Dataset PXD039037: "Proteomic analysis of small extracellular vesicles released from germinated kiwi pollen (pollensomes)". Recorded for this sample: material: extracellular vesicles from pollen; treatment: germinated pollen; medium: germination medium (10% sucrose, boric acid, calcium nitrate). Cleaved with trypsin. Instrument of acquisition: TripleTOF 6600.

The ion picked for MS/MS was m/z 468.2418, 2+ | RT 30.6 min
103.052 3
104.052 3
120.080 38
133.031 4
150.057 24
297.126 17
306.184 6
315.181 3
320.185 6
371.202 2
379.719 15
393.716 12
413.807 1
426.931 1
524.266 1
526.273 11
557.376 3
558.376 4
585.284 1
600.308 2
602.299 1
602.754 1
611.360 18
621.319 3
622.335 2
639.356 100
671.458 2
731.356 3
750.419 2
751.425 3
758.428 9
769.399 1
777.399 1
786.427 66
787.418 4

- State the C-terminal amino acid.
  Methionine, symbol M.

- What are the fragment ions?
  imm M: 104.052
imm F: 120.080
y(1): 150.057
y(2): 297.126
b(3): 315.181
b(6)^2+: 320.185
b(7)^2+: 393.716
b(5): 526.273
a(6): 611.360
b(6)-17: 622.335
b(6): 639.356
a(7): 758.428
b(7)-17: 769.399
y(6): 777.399
b(7): 786.427

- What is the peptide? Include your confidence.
  ASRPNLFM
ID confidence: confident, 99%

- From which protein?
  60S ribosomal protein L18a (CEY00_Acc21317, A0A2R6Q6P5), residues 171 to 178; it is shared, with other genes numbering 3.